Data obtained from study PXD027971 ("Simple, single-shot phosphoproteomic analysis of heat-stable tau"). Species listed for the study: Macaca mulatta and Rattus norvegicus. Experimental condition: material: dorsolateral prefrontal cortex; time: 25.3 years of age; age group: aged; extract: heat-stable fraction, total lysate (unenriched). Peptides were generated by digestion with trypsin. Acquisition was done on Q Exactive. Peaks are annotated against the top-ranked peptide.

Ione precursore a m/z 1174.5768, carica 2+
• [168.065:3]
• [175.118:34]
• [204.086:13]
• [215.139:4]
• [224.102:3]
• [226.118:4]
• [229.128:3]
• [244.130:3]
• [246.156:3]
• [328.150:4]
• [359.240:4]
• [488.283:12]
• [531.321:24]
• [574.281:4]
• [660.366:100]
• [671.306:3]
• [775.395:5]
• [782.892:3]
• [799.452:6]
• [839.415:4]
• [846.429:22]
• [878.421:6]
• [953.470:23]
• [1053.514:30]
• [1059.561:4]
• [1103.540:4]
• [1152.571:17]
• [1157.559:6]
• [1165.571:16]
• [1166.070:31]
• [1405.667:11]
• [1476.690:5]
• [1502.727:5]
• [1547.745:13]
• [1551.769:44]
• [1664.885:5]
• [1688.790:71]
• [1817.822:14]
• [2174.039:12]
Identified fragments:
m/z 175.118: y1
m/z 246.156: y2
m/z 359.240: y3
m/z 531.321: y5
m/z 660.366: y6
m/z 775.395: y7
m/z 846.429: y8
m/z 1103.540: y10
m/z 782.892: y14 2+
m/z 953.470: y17 2+
m/z 1053.514: y19 2+
m/z 671.306: b6
m/z 1502.727: b13
m/z 1688.790: b15
m/z 1817.822: b16
m/z 2174.039: b20
m/z 229.128: y2-NH3
m/z 1405.667: y12-NH3
m/z 1476.690: y13-NH3
m/z 1547.745: y14-NH3
m/z 215.139: a2
m/z 1165.571: precursor-H2O 2+
m/z 1166.070: precursor-NH3 2+
Top hit: LEAENNLAAYRQEADEATLAR, very strong, 99%
Molecular formula: C98H158N30O37 | Error: -0.6 ppm | From protein: Glial fibrillary acidic protein (GFAP, A0A1D5QDR4) | Protein positions: 163-183 | Organism: Macaca mulatta | Order not fixed by the main ion series: L1-E2, A3-E4, A8-R11, Q12-E13, A17-T18